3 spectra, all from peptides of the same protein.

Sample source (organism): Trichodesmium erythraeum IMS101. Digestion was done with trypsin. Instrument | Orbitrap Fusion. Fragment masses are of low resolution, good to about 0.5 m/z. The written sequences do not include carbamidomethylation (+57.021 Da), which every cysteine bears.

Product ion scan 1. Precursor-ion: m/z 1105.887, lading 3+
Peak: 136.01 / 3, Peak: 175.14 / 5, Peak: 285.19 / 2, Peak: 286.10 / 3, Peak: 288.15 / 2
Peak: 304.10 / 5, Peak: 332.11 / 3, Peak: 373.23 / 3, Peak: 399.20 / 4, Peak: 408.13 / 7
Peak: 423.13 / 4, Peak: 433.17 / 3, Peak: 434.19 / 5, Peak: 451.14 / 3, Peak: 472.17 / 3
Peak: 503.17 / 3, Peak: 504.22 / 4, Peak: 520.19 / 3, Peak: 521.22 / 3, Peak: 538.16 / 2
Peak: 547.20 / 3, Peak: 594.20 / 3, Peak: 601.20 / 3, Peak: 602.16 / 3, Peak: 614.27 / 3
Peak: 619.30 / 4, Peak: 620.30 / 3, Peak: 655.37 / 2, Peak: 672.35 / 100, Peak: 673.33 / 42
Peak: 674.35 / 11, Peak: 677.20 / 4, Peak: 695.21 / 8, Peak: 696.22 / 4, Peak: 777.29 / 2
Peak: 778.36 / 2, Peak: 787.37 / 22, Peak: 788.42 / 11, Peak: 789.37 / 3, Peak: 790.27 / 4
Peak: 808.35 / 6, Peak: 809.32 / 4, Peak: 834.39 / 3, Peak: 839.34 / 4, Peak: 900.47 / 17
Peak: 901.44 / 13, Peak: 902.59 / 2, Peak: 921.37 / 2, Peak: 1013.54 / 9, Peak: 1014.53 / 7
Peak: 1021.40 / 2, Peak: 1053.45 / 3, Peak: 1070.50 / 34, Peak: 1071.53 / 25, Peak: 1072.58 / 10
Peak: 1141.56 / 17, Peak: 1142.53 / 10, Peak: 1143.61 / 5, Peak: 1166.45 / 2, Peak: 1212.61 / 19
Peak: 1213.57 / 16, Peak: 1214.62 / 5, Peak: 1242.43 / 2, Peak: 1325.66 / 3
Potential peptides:
* STDFSVGYNVITGEYEDLIAAGILDPAMVVR | almost certain, 99%
Annotation:
136.01,immonium Y
175.14,y1+
286.10,b3-H2O+
288.15,y5++
304.10,b3+
373.23,y3+
423.13,a4+
433.17,b4-H2O+
451.14,b4+
504.22,y4+
520.19,b5-H2O+
538.16,b5+
619.30,b6-H2O+
655.37,y6-NH3+
672.35,y6+
673.33,y6+ isotope
787.37,y7+
788.42,y7+ isotope
808.35,b15-H2O++
839.34,b8-H2O+
900.47,y8+
1013.54,y9+
1014.53,y9+ isotope
1070.50,y10+ or b10+
1141.56,y11+
1142.53,y11+ isotope
1166.45,b11-NH3+
1212.61,y12+
1213.57,y12+ isotope
1325.66,y13+

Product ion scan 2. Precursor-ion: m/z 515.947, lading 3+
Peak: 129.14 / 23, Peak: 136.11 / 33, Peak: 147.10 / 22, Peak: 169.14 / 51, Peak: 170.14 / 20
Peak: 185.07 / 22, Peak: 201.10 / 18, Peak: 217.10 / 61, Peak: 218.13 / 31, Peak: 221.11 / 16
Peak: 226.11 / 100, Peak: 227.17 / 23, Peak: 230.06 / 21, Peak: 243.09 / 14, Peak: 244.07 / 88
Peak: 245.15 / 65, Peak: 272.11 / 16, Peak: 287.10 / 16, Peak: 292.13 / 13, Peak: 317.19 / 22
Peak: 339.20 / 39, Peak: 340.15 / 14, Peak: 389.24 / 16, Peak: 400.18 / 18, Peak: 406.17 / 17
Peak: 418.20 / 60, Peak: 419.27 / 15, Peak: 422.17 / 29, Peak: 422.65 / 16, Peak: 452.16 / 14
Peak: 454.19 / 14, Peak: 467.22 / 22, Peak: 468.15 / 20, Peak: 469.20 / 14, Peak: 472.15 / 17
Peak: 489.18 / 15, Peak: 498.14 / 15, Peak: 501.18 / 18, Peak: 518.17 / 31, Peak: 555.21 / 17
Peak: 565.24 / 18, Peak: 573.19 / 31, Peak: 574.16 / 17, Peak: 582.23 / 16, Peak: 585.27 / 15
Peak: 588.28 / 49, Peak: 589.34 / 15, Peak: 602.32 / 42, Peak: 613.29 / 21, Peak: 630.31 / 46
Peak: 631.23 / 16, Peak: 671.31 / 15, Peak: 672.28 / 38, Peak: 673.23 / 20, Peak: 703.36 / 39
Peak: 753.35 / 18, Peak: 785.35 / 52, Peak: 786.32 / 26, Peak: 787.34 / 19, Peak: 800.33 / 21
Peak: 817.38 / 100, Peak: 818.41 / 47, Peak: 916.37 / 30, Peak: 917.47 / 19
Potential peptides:
* YGAPQIVNDGITVAK | almost certain, 99%
Annotation:
136.11,immonium Y
147.10,y1+
201.10,y2-NH3+
218.13,y2+
221.11,b2+
292.13,b3+
317.19,y3+
389.24,b4+
400.18,y4-H2O+ or y8-H2O++
418.20,y4+
419.27,y4+ isotope
422.17,b8++
489.18,a5+
565.24,b11++
588.28,y6+
589.34,y6+ isotope
613.29,b6-NH3+
630.31,b6+
631.23,b6+ isotope
703.36,y7+
800.33,y8-NH3+
817.38,y8+
818.41,y8+ isotope
916.37,y9+
917.47,y9+ isotope

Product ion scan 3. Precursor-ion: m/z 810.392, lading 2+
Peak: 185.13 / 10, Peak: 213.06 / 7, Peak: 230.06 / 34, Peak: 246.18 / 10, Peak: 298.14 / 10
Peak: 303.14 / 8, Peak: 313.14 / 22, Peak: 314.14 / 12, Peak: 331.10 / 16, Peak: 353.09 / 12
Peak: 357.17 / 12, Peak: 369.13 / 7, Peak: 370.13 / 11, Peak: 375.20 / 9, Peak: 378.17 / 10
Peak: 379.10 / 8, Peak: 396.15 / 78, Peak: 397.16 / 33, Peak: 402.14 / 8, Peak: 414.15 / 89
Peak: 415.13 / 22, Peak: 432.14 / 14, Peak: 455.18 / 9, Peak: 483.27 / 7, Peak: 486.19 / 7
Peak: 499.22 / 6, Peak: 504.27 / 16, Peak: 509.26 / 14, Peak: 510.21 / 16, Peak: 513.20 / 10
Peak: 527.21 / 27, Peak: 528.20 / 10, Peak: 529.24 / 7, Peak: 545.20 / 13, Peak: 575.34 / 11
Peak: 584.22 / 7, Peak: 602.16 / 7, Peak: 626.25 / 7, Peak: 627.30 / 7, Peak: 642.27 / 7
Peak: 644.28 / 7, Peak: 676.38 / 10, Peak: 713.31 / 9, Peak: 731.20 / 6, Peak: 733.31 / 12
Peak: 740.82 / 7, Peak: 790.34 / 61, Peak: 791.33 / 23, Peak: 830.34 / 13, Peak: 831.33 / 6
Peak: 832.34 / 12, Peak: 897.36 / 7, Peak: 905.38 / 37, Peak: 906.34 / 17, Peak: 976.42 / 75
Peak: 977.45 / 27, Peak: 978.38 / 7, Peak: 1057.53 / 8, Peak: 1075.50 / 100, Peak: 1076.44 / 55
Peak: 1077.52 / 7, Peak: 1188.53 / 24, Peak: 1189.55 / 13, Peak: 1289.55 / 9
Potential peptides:
* DNTTIVADGGTAEEVK | almost certain, 99%
Annotation:
213.06,b2-NH3+
230.06,b2+
246.18,y2+
303.14,a3+
313.14,b3-H2O+
331.10,b3+
357.17,y3-H2O+
375.20,y3+
396.15,y8++
414.15,b4-H2O+
432.14,b4+
486.19,y4-H2O+
504.27,y4+
527.21,b5-H2O+
545.20,b5+
575.34,y5+
626.25,b6-H2O+
627.30,b6-NH3+
644.28,b6+
676.38,y6+
733.31,y7+
790.34,y8+
791.33,y8+ isotope
830.34,b8+
831.33,b8+ isotope
905.38,y9+
906.34,y9+ isotope
976.42,y10+
977.45,y10+ isotope
1057.53,y11-H2O+
1075.50,y11+
1076.44,y11+ isotope
1188.53,y12+
1189.55,y12+ isotope
1289.55,y13+

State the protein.
Chaperonin GroEL 1 (groEL1, Q119S1).

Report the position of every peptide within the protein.
YGAPQIVNDGITVAK (43-57), DNTTIVADGGTAEEVK (326-341), STDFSVGYNVITGEYEDLIAAGILDPAMVVR (471-501).

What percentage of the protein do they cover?
62/561 residues (11%).